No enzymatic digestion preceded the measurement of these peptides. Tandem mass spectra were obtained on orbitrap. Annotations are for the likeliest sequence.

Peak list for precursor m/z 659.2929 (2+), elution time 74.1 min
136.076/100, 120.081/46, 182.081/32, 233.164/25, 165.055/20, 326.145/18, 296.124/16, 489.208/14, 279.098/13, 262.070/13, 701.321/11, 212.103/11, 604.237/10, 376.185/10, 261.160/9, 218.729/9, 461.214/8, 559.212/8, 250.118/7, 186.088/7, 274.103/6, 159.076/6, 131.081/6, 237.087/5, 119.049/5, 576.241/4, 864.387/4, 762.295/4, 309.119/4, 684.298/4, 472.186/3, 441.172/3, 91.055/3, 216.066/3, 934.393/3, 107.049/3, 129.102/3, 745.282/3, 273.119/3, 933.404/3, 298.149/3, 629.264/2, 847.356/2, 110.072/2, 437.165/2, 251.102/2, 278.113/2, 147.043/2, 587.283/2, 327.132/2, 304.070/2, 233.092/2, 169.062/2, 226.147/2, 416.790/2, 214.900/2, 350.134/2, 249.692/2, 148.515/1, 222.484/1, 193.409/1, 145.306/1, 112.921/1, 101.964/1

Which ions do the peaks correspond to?
136.076 [imm. Y] | 120.081 [imm. F] | 182.081 [y1] | 233.164 [a2] | 326.145 [int PNN] | 296.124 [y2] | 489.208 [int PNNY] | 279.098 [y2-NH3] | 701.321 [b6] | 212.103 [int PN] | 376.185 [b3] | 261.160 [b2] | 186.088 [int AN] | 159.076 [int SA] | 131.081 [int SA-CO] | 576.241 [int PNNYS] | 864.387 [b7] | 684.298 [b6-NH3] | 441.172 [int DPNN] | 934.393 [b8-NH3] | 273.119 [int SAN] | 933.404 [b8-H2O] | 847.356 [b7-NH3] | 437.165 [y4-NH3] | 251.102 [int YS] | 278.113 [y2-H2O] | 587.283 [b5] | 327.132 [int DPN] | 233.092 [int YS-H2O] | 350.134 [y3-NH3]

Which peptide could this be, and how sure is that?
FLDPNNYSANY, probability 99%